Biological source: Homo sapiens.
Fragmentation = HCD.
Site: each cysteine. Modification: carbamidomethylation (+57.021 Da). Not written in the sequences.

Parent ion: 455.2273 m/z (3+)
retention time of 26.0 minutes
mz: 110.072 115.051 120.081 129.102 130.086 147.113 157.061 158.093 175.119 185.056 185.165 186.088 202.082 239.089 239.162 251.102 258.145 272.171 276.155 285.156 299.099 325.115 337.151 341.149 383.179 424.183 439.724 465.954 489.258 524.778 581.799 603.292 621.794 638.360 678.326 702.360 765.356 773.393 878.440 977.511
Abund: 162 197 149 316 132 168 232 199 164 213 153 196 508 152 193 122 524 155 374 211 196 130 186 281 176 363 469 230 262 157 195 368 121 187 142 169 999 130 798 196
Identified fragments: 129.102 -> y1-H2O | 130.086 -> y1-NH3 | 147.113 -> y1 | 158.093 -> internal NA-CO | 185.056 -> b2-NH3 | 186.088 -> internal NA | 202.082 -> b2 | 258.145 -> y2-H2O | 276.155 -> y2 | 285.156 -> internal NAV | 299.099 -> b3-NH3 | 383.179 -> y6++ | 439.724 -> y7++ | 489.258 -> y8++ | 524.778 -> y9++ | 581.799 -> y10++ | 678.326 -> y5 | 765.356 -> y6 | 878.440 -> y7 | 977.511 -> y8
What it could be:
  SNNAVISMRDEK, probability 99%
Mods: none; Molecular formula: C54H94N18O21S; Theoretical neutral mass: 1362.6562 Da; Share of listed intensity explained: 63%; Protein: G protein-activated inward rectifier potassium channel 4 (KCNJ5, P48544); Residues: 203-214; Measured neutral mass: 1362.660 Da; Residues the ladder does not order: S1-N2, M8-D10